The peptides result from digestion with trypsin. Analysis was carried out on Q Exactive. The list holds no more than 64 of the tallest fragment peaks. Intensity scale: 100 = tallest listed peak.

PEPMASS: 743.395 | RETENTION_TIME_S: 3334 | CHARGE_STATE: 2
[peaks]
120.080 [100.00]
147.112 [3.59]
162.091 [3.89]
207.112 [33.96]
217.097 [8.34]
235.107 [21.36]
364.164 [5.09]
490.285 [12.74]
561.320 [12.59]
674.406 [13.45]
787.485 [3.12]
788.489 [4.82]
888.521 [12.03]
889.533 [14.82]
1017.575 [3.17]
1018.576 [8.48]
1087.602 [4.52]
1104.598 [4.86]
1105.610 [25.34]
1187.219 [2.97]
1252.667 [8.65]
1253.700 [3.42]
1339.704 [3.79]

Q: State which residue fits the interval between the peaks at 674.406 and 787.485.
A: Peak-to-peak difference 113.079; matches leucine or isoleucine (L/I), residue mass 113.084.

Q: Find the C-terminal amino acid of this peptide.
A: Lysine, i.e. K.

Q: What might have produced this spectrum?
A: FSFSETLLATLEK
Posterior probability: 0.99

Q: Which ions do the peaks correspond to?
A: F immonium at 120.080 | y1 at 147.112 | a2 at 207.112 | b2-H2O at 217.097 | b2 at 235.107 | b3-H2O at 364.164 | y4 at 490.285 | y5 at 561.320 | y6 at 674.406 | y7 at 787.485 | y9 at 1017.575 | y10-NH3 at 1087.602 | y10 at 1104.598

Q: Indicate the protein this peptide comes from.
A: DNA-directed RNA polymerase subunit beta (rpoB, Q9L637), residues 245 to 257.